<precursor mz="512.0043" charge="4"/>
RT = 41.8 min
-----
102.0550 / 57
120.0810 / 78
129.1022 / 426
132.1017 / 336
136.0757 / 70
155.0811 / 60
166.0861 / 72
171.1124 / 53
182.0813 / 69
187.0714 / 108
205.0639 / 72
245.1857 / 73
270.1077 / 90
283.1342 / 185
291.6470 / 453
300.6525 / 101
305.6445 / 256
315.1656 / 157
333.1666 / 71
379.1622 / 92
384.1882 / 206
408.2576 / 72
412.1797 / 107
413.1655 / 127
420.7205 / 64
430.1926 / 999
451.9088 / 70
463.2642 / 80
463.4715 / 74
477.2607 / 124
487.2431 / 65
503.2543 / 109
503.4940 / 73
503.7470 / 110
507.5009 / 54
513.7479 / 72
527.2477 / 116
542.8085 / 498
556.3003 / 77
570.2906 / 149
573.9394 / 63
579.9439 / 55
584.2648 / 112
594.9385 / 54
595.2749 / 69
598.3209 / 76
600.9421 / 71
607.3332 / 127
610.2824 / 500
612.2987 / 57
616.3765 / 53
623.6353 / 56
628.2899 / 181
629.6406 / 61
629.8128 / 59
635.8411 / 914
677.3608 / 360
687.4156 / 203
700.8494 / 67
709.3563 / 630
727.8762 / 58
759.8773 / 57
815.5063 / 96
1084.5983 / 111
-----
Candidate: KADDPTM(+15.99)GEGPDKARSQLL (almost certain)
PTMs: oxidation on M7; Formula: C84H141N25O32S; Theoretical neutral mass: 2043.9895 Da; Error: -0.7 ppm; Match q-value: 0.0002; Protein: Syntaxin-binding protein 1 (STXBP1, P61764); Organism: Homo sapiens; Observed mass: 2043.988 Da; Order taken from the database: K1-D3, G10-D12, R15-Q17
Peak annotations:
  132.1017 y1+
  245.1857 y2+
  616.3765 y5+
  687.4156 y6+
  815.5063 y7+
  408.2576 y7++
  1084.5983 y10+
  542.8085 y10++
  607.3332 y11++
  635.8411 y12++
  709.3563 y13++
  759.8773 y14++
  315.1656 b3+
  430.1926 b4+
  527.2477 b5+
  628.2899 b6+
  600.9421 b17+++
  598.3209 y11-H2O++
  677.3608 y13-CH4SO++
  700.8494 y13-NH3++
  412.1797 b4-H2O+
  413.1655 b4-NH3+
  610.2824 b6-H2O+
  305.6445 b6-H2O++
  379.1622 b7-H2O++
  507.5009 p-H2O++++
  155.0811 internal GP
  187.0714 internal AD
  205.0639 internal M(+15.99)G
  270.1077 internal GPD
  102.0550 E immonium

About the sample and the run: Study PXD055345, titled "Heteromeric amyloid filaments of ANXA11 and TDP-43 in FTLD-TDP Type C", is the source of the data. The specimen is from Homo sapiens. The digesting enzyme was chymotrypsin. MS instrument: Q Exactive Plus | fragmentation: HCD.